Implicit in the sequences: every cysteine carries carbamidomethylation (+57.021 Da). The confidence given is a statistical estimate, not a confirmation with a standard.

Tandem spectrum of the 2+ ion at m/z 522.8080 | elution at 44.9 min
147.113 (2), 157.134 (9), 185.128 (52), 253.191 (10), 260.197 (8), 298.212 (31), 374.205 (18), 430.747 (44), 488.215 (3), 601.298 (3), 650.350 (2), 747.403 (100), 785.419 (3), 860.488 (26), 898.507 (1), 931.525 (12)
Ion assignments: 747.403 -> y(6), 185.128 -> b(2), 430.747 -> y(7)²⁺, 298.212 -> b(3), 860.488 -> y(7), 374.205 -> y(6)²⁺, 931.525 -> y(8), 157.134 -> a(2), 260.197 -> y(2), 488.215 -> int(PQFD), 601.298 -> int(PQFDI), 785.419 -> b(7), 650.350 -> y(5), 147.113 -> y(1), 898.507 -> b(8)
Possible identities:
#1 IALPQFDIK (confidence 0.99)
Mods: none
Elemental formula: C50H81N11O13
Calculated monoisotopic mass: 1043.6015 Da
Precursor mass error: -0.1 ppm
Bonds covered: 6 of 8
Order not fixed by the main ion series: Q5-D7

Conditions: Conditions of this sample: run type: standard. Fragmentation technique: HCD. The peptides are synthetic standards.